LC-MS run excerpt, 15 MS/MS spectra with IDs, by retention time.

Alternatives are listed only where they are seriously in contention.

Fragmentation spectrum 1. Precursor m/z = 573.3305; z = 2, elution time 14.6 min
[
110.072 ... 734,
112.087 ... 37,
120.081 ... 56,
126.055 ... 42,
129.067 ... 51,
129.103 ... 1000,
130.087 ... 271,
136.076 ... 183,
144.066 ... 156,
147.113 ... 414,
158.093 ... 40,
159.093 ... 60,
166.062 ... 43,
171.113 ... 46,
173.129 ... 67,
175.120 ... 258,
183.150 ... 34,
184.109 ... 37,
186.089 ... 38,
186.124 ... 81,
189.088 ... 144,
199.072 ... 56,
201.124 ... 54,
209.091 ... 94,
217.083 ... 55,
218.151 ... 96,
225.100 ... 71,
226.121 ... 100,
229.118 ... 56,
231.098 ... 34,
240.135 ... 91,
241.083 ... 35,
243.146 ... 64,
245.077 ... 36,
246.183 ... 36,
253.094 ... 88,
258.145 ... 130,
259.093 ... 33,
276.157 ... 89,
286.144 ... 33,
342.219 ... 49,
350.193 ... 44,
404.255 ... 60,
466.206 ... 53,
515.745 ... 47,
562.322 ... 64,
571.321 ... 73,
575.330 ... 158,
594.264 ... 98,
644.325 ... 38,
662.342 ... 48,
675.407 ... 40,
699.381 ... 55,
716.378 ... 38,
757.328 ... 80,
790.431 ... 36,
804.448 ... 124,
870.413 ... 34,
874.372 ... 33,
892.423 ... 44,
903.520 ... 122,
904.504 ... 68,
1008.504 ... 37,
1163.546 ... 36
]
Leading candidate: NKVEATVASVK [99%]
Peaks accounted for:
  147.113 y1
  246.183 y2
  404.255 y4
  675.407 y7
  804.448 y8
  903.520 y9
  243.146 b2
  342.219 b3
  129.103 y1-18
  130.087 y1-17
  226.121 b2-17

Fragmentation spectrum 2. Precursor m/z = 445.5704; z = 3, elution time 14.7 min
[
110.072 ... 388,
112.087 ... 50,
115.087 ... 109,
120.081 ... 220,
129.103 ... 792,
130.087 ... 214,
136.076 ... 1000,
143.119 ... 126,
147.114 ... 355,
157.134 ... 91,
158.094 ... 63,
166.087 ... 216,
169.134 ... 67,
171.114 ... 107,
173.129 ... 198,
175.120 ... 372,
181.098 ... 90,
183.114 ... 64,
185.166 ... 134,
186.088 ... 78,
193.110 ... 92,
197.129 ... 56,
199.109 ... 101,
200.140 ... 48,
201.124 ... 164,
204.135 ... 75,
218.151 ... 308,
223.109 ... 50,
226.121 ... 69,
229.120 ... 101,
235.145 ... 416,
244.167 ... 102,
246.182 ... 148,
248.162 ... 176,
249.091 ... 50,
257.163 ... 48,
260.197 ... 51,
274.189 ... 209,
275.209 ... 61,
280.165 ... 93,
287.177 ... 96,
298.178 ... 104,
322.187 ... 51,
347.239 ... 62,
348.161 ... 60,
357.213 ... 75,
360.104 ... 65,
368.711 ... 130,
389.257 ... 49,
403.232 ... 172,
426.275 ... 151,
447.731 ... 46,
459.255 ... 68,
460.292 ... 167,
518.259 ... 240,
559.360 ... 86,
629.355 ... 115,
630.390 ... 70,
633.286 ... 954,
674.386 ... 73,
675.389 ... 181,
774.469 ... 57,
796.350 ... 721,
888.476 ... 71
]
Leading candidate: VM[+15.9949]TVEEAVANKK [85%]
Peaks accounted for:
  147.114 y1
  275.209 y2
  389.257 y3
  460.292 y4
  559.360 y5
  630.390 y6
  888.476 y8
  348.161 b3
  129.103 y1-18
  130.087 y1-17
  183.114 b2-64

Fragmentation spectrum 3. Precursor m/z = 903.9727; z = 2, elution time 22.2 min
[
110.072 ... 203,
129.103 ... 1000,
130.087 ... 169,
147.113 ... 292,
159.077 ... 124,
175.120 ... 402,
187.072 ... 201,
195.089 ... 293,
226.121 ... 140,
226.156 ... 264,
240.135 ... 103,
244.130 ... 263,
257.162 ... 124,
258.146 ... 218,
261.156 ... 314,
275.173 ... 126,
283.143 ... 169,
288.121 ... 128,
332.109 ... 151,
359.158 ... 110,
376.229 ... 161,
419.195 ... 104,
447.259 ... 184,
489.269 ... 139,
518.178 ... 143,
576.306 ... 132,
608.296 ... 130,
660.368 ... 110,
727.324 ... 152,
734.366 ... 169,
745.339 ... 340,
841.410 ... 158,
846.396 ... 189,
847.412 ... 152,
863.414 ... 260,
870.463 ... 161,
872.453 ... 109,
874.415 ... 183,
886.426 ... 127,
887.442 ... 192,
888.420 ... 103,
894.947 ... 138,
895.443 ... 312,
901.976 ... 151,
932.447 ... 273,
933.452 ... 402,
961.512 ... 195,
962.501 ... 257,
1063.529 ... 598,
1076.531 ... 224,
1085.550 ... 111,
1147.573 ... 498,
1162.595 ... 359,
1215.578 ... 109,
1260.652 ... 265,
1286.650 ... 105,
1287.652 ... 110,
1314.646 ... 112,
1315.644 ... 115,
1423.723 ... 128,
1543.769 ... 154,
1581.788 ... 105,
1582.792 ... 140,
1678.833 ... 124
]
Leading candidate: KPSAYIADTTTANAQVR [99%]
Peaks accounted for:
  175.120 y1
  961.512 y9
  1076.531 y10
  1147.573 y11
  1260.652 y12
  1423.723 y13
  1581.788 y15
  1678.833 y16
  226.156 b2
  660.368 b6
  257.162 y2-17
  895.443 precursor-17^2
  419.195 PSAY internal
  1582.792 y15 13C
Likely interfering peptide: DATDDKVTVESAEATQK [z=2] - y1 147.113, b2 187.072, y2 275.173, b3 288.121, y4 447.259, y7 734.366, b7 745.339, y8 863.414, y10 1063.529, y11 1162.595

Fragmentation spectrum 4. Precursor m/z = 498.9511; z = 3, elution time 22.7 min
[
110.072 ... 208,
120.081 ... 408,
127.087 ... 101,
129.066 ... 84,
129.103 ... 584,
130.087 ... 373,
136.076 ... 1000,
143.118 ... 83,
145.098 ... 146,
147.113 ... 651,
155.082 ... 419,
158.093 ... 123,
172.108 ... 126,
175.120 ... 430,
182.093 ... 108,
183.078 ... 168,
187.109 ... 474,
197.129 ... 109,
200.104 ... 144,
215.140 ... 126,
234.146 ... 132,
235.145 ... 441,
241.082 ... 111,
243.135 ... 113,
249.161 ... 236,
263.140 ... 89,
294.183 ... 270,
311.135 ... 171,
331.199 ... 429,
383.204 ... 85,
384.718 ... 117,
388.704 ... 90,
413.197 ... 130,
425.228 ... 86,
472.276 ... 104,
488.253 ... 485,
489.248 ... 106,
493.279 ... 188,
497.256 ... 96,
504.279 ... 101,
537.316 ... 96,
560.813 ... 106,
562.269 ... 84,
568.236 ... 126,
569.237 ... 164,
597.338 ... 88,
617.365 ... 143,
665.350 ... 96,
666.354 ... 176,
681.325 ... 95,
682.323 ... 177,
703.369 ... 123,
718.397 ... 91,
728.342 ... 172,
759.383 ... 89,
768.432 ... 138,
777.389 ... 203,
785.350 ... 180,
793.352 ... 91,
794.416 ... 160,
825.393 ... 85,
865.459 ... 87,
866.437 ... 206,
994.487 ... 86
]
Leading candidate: RERPPELLETVR [90%]
Peaks accounted for:
  175.120 y1
  504.279 y4
  617.365 y5
  383.204 b6^2
  560.813 b9^2
  158.093 y1-17
  425.228 b3-17
  493.279 precursor-17^3

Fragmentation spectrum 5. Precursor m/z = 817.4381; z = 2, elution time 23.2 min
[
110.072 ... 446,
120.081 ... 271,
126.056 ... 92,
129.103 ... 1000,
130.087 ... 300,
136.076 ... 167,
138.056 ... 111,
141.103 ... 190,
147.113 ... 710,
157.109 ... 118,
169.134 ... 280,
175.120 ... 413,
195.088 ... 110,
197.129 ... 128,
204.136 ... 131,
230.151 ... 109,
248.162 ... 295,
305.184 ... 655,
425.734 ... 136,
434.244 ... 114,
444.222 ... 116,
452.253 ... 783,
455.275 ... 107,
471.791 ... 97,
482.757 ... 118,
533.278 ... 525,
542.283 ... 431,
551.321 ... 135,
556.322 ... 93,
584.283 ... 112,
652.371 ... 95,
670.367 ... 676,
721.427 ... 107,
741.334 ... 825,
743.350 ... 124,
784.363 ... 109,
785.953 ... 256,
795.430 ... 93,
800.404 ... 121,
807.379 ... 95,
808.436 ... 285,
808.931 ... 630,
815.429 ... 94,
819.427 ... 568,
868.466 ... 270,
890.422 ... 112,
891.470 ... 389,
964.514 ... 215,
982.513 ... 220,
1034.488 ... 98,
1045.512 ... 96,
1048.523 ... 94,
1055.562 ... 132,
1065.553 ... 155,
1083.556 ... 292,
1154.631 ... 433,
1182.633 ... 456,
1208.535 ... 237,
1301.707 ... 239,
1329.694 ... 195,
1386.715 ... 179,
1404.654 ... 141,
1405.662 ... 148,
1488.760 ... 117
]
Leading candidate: RQAVTNPTNTVFGTK [99%]
Peaks accounted for:
  147.113 y1
  248.162 y2
  305.184 y3
  452.253 y4
  551.321 y5
  652.371 y6
  964.514 y9
  482.757 y9^2
  455.275 b4
  556.322 b5
  670.367 b6
  868.466 b8
  982.513 b9
  1083.556 b10
  542.283 b10^2
  1182.633 b11
  1329.694 b12
  1386.715 b13
  129.103 y1-18
  130.087 y1-17
  230.151 y2-18
  434.244 y4-18
  425.734 b8-18^2
  1065.553 b10-18
  533.278 b10-18^2
  1055.562 a10
  1154.631 a11
  1301.707 a12
  808.436 precursor-18^2
  808.931 precursor-17^2
  120.081 imm(F)

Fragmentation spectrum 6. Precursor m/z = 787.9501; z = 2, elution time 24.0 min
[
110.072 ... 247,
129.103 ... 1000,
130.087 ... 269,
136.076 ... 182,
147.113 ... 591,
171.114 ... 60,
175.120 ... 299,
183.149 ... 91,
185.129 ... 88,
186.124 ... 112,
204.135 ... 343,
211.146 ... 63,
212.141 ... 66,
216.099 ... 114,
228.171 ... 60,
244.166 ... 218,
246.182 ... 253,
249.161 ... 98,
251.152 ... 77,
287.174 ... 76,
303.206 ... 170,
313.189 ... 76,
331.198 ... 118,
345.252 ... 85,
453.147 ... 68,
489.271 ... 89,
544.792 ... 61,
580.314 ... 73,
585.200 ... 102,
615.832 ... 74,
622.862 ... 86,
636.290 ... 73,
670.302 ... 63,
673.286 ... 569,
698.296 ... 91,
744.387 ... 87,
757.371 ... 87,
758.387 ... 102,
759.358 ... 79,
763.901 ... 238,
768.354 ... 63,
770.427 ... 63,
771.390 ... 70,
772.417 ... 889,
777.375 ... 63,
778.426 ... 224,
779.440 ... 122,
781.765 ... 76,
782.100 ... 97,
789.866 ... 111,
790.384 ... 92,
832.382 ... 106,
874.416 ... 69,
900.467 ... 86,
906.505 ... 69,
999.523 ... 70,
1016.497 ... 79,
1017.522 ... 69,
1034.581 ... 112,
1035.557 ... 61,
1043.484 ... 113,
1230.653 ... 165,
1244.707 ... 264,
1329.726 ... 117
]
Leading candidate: KTTPIQQQYAAVVK [99%]
Peaks accounted for:
  147.113 y1
  246.182 y2
  345.252 y3
  906.505 y8
  1034.581 y9
  1244.707 y11
  622.862 y11^2
  331.198 b3
  544.792 b9^2
  580.314 b10^2
  1230.653 b11
  615.832 b11^2
  1329.726 b12
  129.103 y1-18
  130.087 y1-17
  228.171 y2-18
  212.141 b2-18
  313.189 b3-18
  303.206 a3
  779.440 precursor-17^2
  758.387 PIQQQY internal
  136.076 imm(Y)

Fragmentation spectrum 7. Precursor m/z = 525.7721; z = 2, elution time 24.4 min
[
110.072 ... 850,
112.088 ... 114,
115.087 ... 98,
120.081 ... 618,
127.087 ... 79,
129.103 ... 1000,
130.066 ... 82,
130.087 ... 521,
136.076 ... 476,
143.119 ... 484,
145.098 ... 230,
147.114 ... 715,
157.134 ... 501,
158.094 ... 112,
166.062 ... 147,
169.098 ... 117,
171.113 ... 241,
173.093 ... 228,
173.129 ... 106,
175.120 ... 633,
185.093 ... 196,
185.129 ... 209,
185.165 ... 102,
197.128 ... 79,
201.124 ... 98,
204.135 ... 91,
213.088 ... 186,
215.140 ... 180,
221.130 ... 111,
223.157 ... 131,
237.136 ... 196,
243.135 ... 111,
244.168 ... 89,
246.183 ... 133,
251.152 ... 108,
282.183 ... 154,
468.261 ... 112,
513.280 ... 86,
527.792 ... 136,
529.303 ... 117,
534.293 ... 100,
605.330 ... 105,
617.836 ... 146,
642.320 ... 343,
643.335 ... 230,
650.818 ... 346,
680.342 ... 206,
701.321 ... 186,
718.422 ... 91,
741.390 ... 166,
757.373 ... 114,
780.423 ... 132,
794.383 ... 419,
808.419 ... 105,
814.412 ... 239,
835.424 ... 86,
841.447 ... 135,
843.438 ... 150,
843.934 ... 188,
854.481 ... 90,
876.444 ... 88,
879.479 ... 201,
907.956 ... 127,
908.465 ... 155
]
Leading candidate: VHIYEFSR [98%]
Peaks accounted for:
  175.120 y1
  701.321 y5
  814.412 y6
  237.136 b2
  513.280 b4
  642.320 b5
  158.094 y1-17
  110.072 imm(H)
  112.088 imm(R-17)
  120.081 imm(F)
  136.076 imm(Y)

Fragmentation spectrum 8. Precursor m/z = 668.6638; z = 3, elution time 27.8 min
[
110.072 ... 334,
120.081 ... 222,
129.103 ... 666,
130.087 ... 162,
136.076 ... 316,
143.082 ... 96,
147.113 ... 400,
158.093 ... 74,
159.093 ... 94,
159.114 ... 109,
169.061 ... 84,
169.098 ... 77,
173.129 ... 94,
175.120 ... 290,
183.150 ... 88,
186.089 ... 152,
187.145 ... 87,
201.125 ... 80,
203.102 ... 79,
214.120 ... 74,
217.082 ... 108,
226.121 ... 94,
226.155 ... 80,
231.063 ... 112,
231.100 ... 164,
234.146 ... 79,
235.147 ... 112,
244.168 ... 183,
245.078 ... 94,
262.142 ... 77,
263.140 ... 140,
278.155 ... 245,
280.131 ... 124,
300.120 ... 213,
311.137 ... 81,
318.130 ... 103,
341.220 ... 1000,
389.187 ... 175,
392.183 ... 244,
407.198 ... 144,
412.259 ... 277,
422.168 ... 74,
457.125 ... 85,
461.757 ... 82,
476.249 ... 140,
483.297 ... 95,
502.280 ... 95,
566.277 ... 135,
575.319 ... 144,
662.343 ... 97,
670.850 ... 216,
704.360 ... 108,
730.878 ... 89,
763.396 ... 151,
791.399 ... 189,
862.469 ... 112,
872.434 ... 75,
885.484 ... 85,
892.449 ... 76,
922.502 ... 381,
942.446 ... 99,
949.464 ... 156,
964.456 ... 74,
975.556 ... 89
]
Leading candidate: ANSYAVHGAALGTSEVEATR [90%]
Peaks accounted for:
  175.120 y1
  476.249 y4
  575.319 y5
  704.360 y6
  791.399 y7
  892.449 y8
  949.464 y9
  186.089 b2
  942.446 b10
  169.061 b2-17
  392.183 b8-17^2
  158.093 a2
  300.120 TSE-18 internal
  318.130 TSE internal
  110.072 imm(H)
  136.076 imm(Y)

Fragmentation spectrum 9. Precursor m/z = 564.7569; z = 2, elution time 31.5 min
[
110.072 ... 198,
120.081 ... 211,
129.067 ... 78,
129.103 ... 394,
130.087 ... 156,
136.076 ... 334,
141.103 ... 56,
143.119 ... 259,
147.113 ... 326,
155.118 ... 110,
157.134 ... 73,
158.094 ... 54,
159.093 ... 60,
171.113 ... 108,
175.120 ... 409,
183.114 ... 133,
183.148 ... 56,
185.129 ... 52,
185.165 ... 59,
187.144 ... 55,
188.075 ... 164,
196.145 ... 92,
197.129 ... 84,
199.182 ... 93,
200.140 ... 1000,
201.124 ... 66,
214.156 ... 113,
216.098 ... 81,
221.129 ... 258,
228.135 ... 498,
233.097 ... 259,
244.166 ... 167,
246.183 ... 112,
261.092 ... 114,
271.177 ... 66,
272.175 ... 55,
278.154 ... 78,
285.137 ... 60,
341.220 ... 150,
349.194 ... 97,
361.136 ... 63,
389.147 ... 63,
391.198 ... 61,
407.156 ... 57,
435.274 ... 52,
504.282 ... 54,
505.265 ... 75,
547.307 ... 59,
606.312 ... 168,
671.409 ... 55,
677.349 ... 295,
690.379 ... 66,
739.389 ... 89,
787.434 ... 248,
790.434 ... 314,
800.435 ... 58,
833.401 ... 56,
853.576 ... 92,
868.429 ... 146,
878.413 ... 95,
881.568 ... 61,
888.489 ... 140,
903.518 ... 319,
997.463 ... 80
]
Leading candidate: MEEYNLAMK [99%]
Peaks accounted for:
  147.113 y1
  278.154 y2
  349.194 y3
  739.389 y6
  868.429 y7
  997.463 y8
  261.092 b2
  129.103 y1-18
  130.087 y1-17
  233.097 a2
  136.076 imm(Y)

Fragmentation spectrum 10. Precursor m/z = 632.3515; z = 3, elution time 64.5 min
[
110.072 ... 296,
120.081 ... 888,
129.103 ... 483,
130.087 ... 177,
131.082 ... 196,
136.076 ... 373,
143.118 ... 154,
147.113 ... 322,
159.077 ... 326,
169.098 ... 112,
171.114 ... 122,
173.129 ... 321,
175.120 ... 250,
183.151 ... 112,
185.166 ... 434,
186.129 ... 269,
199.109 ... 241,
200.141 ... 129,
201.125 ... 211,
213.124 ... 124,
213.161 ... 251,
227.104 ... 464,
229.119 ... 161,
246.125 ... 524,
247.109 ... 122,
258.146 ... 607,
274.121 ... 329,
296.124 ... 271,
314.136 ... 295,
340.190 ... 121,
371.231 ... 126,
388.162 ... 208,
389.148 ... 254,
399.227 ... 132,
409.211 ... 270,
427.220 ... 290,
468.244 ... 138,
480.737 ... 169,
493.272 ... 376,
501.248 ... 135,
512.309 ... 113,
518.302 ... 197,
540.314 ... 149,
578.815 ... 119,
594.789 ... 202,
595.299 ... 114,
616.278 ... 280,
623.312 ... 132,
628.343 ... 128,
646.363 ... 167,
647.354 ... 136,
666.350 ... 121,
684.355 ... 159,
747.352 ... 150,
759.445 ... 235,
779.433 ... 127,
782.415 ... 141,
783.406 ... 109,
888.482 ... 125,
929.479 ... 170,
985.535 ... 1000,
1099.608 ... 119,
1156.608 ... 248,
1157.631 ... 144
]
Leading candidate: SAVLPESIIPELQTAAQK [99%]
Peaks accounted for:
  147.113 y1
  518.302 y5
  646.363 y6
  759.445 y7
  888.482 y8
  985.535 y9
  493.272 y9^2
  159.077 b2
  258.146 b3
  371.231 b4
  684.355 b7
  129.103 y1-18
  130.087 y1-17
  628.343 y6-18
  666.350 b7-18
  779.433 b8-18
  131.082 a2
  296.124 PES-18 internal
  314.136 PES internal
  340.190 LPE internal
  427.220 LPES internal

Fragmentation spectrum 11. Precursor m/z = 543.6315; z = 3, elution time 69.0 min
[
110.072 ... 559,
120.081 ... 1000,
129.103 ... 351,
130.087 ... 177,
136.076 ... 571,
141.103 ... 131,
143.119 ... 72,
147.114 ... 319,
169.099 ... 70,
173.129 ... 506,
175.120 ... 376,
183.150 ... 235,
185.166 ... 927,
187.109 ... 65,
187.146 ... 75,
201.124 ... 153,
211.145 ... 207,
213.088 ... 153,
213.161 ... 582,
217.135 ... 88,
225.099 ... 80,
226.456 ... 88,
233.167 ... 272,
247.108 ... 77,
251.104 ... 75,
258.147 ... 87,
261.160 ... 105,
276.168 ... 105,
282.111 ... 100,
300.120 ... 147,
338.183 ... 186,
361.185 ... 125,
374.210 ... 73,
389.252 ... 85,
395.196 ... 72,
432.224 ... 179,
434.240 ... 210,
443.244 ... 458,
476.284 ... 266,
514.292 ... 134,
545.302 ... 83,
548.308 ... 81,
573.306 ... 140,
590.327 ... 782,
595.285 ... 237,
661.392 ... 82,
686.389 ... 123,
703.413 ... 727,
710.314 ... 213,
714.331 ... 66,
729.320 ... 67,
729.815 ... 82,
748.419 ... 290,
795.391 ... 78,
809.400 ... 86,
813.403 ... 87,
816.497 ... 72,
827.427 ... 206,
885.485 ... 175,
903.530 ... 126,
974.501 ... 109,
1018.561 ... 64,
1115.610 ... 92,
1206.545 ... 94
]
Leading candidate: LVVSDPDSILNSLTR [99%]
Peaks accounted for:
  175.120 y1
  276.168 y2
  389.252 y3
  476.284 y4
  590.327 y5
  703.413 y6
  816.497 y7
  903.530 y8
  1018.561 y9
  1115.610 y10
  213.161 b2
  514.292 b5
  813.403 b8
  573.306 y5-17
  686.389 y6-17
  795.391 b8-18
  185.166 a2
  282.111 SDP-18 internal
  300.120 SDP internal

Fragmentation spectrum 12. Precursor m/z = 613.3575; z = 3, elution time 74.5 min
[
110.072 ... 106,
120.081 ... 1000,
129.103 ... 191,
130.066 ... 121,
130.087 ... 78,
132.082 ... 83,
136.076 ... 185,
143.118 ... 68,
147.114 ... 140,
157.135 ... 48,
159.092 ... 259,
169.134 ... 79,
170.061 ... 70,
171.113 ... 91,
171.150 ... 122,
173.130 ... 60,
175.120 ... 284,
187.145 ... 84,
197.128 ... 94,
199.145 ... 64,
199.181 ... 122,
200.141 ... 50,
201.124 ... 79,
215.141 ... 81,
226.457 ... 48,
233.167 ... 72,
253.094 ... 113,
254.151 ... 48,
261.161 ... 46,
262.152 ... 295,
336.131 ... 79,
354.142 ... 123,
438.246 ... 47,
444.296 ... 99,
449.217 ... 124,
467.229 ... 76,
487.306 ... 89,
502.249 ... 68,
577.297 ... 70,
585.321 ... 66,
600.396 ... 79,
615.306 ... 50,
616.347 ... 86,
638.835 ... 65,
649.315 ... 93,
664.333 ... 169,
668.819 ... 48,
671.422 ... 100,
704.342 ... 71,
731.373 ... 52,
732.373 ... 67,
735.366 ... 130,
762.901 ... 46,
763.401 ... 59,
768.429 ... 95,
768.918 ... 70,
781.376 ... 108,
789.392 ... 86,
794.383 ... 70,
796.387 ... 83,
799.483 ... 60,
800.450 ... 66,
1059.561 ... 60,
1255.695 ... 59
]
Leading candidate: VVGITLPVMEQALLQAR [90%]
Peaks accounted for:
  175.120 y1
  487.306 y4
  671.422 y6
  799.483 y7
  1059.561 y9
  1255.695 y11
  199.145 b2
  171.150 a2

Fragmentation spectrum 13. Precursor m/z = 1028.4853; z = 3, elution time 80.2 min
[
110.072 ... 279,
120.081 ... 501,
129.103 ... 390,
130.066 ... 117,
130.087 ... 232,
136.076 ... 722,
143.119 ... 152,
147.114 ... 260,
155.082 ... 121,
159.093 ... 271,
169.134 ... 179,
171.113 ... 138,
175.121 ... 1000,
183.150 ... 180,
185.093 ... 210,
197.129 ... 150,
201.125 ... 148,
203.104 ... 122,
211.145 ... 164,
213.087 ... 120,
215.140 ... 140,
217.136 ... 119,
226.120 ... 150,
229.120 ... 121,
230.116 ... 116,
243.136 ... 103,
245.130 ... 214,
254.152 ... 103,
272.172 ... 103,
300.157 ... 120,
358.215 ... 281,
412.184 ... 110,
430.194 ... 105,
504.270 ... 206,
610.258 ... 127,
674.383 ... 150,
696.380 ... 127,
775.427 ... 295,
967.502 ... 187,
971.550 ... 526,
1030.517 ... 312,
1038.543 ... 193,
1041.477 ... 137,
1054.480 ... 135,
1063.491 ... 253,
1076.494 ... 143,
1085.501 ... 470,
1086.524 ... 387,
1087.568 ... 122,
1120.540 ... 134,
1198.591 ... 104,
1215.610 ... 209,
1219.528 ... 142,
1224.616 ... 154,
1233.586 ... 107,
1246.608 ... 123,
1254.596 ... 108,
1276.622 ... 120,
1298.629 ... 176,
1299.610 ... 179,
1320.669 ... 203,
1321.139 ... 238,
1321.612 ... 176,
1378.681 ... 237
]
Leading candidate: QTPDWYNEQGIEMLYEDPVTGIDIEK [90%]
Peaks accounted for:
  147.114 y1
  504.270 y4
  674.383 y6
  775.427 y7
  971.550 y9
  1215.610 y11
  1378.681 y12
  1321.612 y22^2
  230.116 b2
  1219.528 b10
  129.103 y1-18
  130.087 y1-17
  130.066 y2-17^2
  1198.591 y11-17
  213.087 b2-17
  610.258 b5-18
  300.157 GIE internal
  136.076 imm(Y)
  159.093 imm(W)

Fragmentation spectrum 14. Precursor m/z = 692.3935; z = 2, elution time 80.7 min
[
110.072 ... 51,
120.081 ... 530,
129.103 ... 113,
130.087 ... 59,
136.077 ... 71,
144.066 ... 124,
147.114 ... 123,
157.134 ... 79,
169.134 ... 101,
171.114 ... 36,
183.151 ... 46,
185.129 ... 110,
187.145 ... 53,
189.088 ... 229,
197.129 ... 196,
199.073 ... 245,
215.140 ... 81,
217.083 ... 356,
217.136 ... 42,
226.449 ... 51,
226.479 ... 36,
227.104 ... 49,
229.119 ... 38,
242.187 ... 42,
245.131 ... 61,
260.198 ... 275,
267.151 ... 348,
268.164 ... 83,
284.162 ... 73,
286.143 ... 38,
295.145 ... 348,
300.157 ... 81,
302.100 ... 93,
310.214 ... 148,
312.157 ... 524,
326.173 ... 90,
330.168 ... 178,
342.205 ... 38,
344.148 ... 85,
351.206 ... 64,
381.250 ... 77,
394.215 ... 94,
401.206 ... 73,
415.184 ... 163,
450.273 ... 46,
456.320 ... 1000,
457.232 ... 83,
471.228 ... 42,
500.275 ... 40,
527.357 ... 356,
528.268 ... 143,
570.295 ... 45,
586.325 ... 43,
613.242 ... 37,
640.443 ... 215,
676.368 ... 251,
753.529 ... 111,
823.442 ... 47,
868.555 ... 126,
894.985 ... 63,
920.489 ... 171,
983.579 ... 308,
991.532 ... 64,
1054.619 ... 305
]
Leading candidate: DTLADDLLAPVLK [99%]
Peaks accounted for:
  147.114 y1
  260.198 y2
  456.320 y4
  527.357 y5
  640.443 y6
  753.529 y7
  868.555 y8
  983.579 y9
  1054.619 y10
  217.083 b2
  330.168 b3
  401.206 b4
  129.103 y1-18
  130.087 y1-17
  242.187 y2-18
  199.073 b2-18
  312.157 b3-18
  189.088 a2
  157.134 LA-28 internal
  169.134 PV-28 internal
  185.129 LA internal
  187.145 TL-28 internal
  197.129 PV internal
  215.140 TL internal
  229.119 DL internal
  268.164 APV internal
  300.157 LAD internal
  302.100 ADD internal
  310.214 PVL internal
  342.205 DLL internal
  344.148 DDL internal
  381.250 LAPV internal
  415.184 LADD internal
  457.232 DDLL internal

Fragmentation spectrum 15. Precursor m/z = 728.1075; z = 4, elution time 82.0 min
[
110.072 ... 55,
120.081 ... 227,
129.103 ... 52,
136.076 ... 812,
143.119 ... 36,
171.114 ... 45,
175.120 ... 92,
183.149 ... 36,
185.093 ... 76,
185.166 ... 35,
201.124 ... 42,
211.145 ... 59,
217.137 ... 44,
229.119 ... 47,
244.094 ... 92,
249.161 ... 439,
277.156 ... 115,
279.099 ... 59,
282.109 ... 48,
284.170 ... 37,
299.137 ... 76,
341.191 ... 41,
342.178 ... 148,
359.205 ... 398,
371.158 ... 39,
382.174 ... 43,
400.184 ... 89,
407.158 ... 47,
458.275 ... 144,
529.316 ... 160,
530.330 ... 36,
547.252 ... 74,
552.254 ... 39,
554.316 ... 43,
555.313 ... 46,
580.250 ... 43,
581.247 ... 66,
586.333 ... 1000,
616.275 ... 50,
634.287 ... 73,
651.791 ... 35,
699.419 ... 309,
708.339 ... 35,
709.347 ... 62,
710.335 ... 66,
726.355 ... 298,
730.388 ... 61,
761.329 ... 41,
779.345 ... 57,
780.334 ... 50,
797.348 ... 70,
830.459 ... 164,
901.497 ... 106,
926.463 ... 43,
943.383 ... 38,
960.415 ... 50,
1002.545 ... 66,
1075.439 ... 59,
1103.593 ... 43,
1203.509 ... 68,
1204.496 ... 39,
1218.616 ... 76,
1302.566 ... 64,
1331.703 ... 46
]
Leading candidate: YIPSNTFSYYDQVLDTTAMLGAVPSR [99%]
Peaks accounted for:
  175.120 y1
  359.205 y3
  458.275 y4
  529.316 y5
  586.333 y6
  699.419 y7
  830.459 y8
  901.497 y9
  1002.545 y10
  1103.593 y11
  1218.616 y12
  1331.703 y13
  277.156 b2
  341.191 y3-18
  342.178 y3-17
  249.161 a2
  143.119 LG-28 internal
  171.114 LG internal
  183.149 IP-28 internal
  185.093 PS internal
  201.124 LD-28 internal
  211.145 IP internal
  229.119 LD internal
  244.094 DQ internal
  279.099 YD internal
  299.137 PSN internal
  400.184 PSNT internal
  407.158 YDQ internal
  547.252 PSNTF internal
  634.287 PSNTFS internal
  120.081 imm(F)
  136.076 imm(Y)

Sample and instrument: For digestion, trypsin was used. Fragmentation by HCD.